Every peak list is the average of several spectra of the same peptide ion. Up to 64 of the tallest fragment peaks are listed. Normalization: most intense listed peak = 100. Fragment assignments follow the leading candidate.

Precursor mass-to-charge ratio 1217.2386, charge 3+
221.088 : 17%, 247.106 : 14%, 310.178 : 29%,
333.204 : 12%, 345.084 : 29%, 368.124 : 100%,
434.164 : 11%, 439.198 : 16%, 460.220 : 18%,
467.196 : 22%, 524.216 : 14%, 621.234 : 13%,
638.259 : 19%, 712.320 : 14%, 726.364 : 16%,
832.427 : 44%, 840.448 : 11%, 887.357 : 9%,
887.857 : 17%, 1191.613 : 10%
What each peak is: y2 +YK at 310.178 | y6 at 726.364 | y15²⁺ at 832.427 | b2 +GY at 221.088 | b3 +M[Oxidation] at 368.124 | b4 +V at 467.196 | b5 +G at 524.216 | b5-CH4SO at 460.220 | b6-H2O at 621.234 | a4 at 439.198 | int(M[Oxidation]V) at 247.106 | int(FDGN) at 434.164
Interpretation: GYM[Oxidation]VGN[Deamidated]GVC[Carbamidomethyl]DTVFDGNALVPFAHGMALISESIYK, toss-up; else GYM[Oxidation]VGNGVC[Carbamidomethyl]DTVFDGN[Deamidated]ALVPFAHGMALISESIYK, long shot
The doubt is over which residue is modified.

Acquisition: The analysed material came from Zea mays. Fragmentation = CID.